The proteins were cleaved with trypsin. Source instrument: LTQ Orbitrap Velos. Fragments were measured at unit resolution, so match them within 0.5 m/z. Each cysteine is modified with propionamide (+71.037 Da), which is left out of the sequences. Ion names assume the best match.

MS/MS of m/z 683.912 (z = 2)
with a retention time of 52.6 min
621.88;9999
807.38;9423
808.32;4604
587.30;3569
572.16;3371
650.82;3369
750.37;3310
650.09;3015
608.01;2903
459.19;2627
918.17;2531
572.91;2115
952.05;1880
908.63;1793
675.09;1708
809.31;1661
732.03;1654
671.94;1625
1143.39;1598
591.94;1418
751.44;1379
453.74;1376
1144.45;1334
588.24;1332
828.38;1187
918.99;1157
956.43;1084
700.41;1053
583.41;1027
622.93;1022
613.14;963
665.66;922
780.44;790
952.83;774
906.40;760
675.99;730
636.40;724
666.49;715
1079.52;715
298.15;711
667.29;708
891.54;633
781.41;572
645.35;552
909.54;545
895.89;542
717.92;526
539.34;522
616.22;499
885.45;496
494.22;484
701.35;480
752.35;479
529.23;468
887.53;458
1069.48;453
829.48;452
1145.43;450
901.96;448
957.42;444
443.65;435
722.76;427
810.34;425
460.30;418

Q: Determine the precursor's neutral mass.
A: 1365.809 Da, calculated as (m/z − 1.00728) × 2.

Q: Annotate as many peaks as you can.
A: 459.19 y4, 587.30 y5, 700.41 y6, 828.38 y7, 956.43 y8, 1069.48 y9, 591.94 y10++, 298.15 b3, 539.34 b5, 780.44 b7, 908.63 b8, 1079.52 b10, 891.54 b8-NH3, 675.09 precursor-H2O++, 460.30 y4 13C, 588.24 y5 13C, 701.35 y6 13C, 829.48 y7 13C, 909.54 b8 13C, 957.42 y8 13C

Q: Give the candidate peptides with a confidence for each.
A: ALLLQQLQGNLR
Chance of being right: 0.99
Close rivals: none